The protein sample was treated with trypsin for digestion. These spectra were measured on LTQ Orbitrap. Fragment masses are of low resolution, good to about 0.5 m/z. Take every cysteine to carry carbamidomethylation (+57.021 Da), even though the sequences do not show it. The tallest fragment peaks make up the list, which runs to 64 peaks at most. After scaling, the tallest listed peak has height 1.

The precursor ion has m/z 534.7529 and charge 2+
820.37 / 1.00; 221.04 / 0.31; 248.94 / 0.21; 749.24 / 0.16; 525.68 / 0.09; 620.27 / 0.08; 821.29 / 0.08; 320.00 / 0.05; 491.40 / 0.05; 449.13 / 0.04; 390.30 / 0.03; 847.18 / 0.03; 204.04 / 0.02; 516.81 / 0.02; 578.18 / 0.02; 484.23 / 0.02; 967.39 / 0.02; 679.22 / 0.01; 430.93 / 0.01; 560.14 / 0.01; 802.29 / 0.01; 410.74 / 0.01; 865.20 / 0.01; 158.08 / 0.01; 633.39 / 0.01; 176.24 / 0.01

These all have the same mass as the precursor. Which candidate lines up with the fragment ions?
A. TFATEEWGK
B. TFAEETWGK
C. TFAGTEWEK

Option B: TFAEETWGK.

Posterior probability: 99%
Fragment annotation: 204.04 is y2, 390.30 is y3, 620.27 is y5, 749.24 is y6, 820.37 is y7, 248.94 is b2, 320.00 is b3, 449.13 is b4, 578.18 is b5, 679.22 is b6, 802.29 is y7-H2O, 560.14 is b5-H2O, 847.18 is b7-H2O, 221.04 is a2, 525.68 is parent-H2O++, 821.29 is y7 M+1